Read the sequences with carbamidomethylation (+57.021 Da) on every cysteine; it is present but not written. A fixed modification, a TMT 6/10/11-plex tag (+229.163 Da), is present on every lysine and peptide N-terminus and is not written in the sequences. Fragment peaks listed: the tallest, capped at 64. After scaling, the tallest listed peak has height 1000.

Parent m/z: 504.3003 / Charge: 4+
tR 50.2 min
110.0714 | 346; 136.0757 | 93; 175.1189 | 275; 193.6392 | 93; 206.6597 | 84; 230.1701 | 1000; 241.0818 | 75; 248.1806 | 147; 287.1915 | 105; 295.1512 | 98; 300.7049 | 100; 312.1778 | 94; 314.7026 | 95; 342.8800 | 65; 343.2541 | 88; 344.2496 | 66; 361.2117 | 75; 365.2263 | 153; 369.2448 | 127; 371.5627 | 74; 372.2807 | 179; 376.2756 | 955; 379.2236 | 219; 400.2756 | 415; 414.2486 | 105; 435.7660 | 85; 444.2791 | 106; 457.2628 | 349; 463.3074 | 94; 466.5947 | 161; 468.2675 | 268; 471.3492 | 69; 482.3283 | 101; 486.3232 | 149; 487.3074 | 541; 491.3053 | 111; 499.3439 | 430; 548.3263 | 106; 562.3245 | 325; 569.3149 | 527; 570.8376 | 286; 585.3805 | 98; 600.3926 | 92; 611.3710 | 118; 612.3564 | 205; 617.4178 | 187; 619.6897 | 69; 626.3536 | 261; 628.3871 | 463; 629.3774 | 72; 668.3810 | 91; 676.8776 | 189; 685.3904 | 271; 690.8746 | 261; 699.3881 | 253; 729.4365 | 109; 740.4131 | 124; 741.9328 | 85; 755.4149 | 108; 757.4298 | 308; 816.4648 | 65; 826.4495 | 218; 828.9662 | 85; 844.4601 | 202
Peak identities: 193.6392 b1^2, 230.1701 intact tag, 314.7026 b3^2, 342.8800 b6^3, 376.2756 y1, 379.2236 b4^2, 435.7660 b5^2, 466.5947 b9^3, 482.3283 b2-17, 486.3232 y2-18, 487.3074 y2-17, 562.3245 b7-17^2, 570.8376 b7^2, 611.3710 b3-17, 617.4178 y3, 626.3536 b8-17^2, 629.3774 y8^2, 685.3904 y9-17^2, 690.8746 b9-17^2, 699.3881 b9^2, 729.4365 y4-17, 740.4131 b4-17
Likeliest peptide: RLEELRNQELQK
Certainty: very strong
Calculated mass: 2013.1737 Da
Matched intensity: 45%
Bonds covered: 8 of 11
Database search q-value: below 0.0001
Protein match: Paraspeckle component 1 (Pspc1, Q8R326)
Protein positions: 332-343
Taxon: Mus musculus
Likely also present: GIVEESVTGVHR (3+), giving 175.1189 y1, 312.1778 y2, 400.2756 b2, 468.2675 y4, 499.3439 b3, 569.3149 y5, 628.3871 b4, 668.3810 y6, 755.4149 y7, 757.4298 b5, 844.4601 b6

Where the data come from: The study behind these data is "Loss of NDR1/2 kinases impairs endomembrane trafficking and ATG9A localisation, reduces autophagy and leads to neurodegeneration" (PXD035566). Species sampled: Mus musculus. Sample details: strain: C57BL/6J background; material: hippocampus; time: postnatal day 20; extract: total proteome (phospho-enrichment flow-through), high-pH reversed-phase fraction; tmt mix: 5 control and 5 Ndr1/2 double knockout hippocampi; fraction: high-pH fraction 4. Protease for the digest: trypsin. The peptide ions were fragmented by HCD; the mass spectrometer was Orbitrap Eclipse.